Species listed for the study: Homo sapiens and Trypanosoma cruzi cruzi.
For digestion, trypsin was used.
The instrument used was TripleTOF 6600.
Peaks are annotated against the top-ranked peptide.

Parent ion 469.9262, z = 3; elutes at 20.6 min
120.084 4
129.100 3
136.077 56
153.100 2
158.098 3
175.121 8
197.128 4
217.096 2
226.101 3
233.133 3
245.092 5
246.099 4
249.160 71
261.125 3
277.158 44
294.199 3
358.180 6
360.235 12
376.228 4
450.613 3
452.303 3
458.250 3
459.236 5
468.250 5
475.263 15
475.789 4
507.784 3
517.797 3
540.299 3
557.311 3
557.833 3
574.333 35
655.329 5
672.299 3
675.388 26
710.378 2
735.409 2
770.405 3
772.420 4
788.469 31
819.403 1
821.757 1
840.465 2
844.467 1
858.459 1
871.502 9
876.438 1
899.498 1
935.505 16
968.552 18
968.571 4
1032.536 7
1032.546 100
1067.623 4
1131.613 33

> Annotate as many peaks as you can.
ion	m/z
y1	175.12
y3	360.24
y4	475.26
y5	574.33
y6	675.39
y7	788.47
y8	935.51
y8(2+)	468.25
y9	1032.55
y10	1131.61
b2	277.16
b3	376.23
y5-NH3	557.31
y8-CH4SO	871.50
y9-CH4SO	968.55
y9-H2O(2+)	507.78
y10-CH4SO	1067.62
a2	249.16
int VP	197.13
int PM[+15.9949]L	358.18
immonium Y	136.08

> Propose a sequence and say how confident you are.
YIVPM[+15.9949]LTVDGKR (confidence 0.99)

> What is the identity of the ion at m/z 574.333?
That peak, m/z 574.333, is y5: the last 5 residues (VDGKR), charge 1+.

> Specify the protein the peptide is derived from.
Aldo-keto reductase family 1 member A1 (AKR1A1, P14550, Homo sapiens), residues 298 to 309.

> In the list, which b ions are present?
b2 and b3.